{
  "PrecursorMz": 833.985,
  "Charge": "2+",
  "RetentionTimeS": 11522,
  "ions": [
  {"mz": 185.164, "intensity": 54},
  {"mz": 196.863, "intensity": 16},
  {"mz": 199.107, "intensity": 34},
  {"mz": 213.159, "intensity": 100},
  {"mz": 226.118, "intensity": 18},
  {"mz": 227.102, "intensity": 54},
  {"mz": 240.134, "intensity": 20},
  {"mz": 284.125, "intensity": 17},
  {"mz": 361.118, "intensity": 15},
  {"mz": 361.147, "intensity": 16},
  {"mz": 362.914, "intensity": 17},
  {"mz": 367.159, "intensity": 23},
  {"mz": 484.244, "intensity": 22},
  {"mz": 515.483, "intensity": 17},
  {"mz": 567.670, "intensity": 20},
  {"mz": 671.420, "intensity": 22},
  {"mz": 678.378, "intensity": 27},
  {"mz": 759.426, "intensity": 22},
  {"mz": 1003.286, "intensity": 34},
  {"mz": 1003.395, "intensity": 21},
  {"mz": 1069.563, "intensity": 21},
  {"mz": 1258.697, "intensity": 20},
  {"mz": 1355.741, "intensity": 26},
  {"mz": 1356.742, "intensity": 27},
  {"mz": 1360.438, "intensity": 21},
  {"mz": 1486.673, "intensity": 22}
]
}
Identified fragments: 759.43 y7, 1258.70 y12, 1355.74 y13 +P, 678.38 y13++, 213.16 b2 +VL, 185.16 a2, 284.13 int PEG, 484.24 int PEGTV, 1356.74 y13 13C
Putative peptide: VLVPEGTVIDEALLAK - 90%
Mods: none | Formula: C76H131N17O24 | Calculated mass: 1665.9553 Da | Intensity explained: 44% | Cleavages seen: 4 of 15 | Source protein: DNA-directed RNA polymerase subunit beta (rpoB, Q8KG15) | Protein positions: 983-998 | Order taken from the database: V1-L2, E5-I9, D10-K16

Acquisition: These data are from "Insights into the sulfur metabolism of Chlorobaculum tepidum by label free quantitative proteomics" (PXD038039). Organism(s): Chlorobaculum tepidum TLS. Recorded for this sample: material: whole cell lysate; time: 20 hours post incubation. Cleavage enzyme: trypsin. Fragmentation was carried out by HCD.